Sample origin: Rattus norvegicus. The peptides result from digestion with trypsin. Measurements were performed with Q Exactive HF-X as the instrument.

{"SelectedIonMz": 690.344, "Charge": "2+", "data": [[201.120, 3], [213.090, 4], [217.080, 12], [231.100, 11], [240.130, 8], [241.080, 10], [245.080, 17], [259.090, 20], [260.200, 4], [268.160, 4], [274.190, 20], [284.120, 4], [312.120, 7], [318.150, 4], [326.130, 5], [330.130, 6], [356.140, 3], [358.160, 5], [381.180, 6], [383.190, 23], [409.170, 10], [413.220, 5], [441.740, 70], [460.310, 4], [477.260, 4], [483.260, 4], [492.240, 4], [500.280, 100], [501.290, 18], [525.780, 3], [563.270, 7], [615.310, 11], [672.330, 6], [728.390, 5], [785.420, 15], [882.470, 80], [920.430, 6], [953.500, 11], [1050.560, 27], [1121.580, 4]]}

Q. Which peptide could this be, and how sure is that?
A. EEAPAPGIDPEVR
ID confidence: 99%
Other possibilities: n/a

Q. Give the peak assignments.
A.
274.190 y2
500.280 y4
615.310 y5
728.390 y6
785.420 y7
882.470 y8
441.740 y8(2+)
953.500 y9
477.260 y9(2+)
1050.560 y10
525.780 y10(2+)
1121.580 y11
259.090 b2
330.130 b3
483.260 y4-17
241.080 b2-18
312.120 b3-18
409.170 b4-18
231.100 a2
383.190 PGID internal

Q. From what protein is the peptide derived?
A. Methylcrotonoyl-CoA carboxylase subunit alpha, mitochondrial (Mccc1, Q5I0C3), residues 283 to 295.

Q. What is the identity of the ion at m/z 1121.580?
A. m/z 1121.580: y11, the last 11 residues (APAPGIDPEVR), charge 1+.

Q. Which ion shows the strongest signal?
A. The ion y4 gives the peak at m/z 500.280; it corresponds to the last 4 residues (PEVR), charge 1+.